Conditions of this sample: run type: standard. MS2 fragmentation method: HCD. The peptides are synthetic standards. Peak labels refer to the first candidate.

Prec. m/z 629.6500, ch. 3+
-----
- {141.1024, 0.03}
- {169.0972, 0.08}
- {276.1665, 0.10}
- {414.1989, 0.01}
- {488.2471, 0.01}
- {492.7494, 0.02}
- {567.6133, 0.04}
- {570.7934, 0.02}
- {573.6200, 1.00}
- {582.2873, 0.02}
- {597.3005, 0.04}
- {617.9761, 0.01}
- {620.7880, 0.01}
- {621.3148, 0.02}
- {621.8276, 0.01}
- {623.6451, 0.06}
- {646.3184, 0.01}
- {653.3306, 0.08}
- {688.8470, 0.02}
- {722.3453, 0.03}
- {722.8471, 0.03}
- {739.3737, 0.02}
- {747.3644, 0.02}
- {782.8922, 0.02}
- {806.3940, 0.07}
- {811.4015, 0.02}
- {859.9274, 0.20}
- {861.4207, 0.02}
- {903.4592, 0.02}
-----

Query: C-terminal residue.
It is arginine (R).

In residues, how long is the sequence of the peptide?
Length: 20 residues.

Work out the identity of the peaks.
276.17: y2 +TR, 488.25: y4 +PD, 646.32: y6 +SA, 747.36: y7 +T, 903.46: y9 +GV, 653.33: y13++, 688.85: y14++ +A, 739.37: y15++ +T, 782.89: y16++ +S, 811.40: y17++ +G, 859.93: y18++ +P, 573.62: y18+++, 597.30: y19+++ +A, 169.10: b2 +PA, 582.29: b7, 492.75: b11++, 570.79: b13++ +GV, 621.31: b14++ +T, 806.39: b18++, 141.10: a2, 623.65: precursor-H2O+++, 414.20: PGSTA internal

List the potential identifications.
1. PAPGSTAPPAHGVTSAPDTR | near certain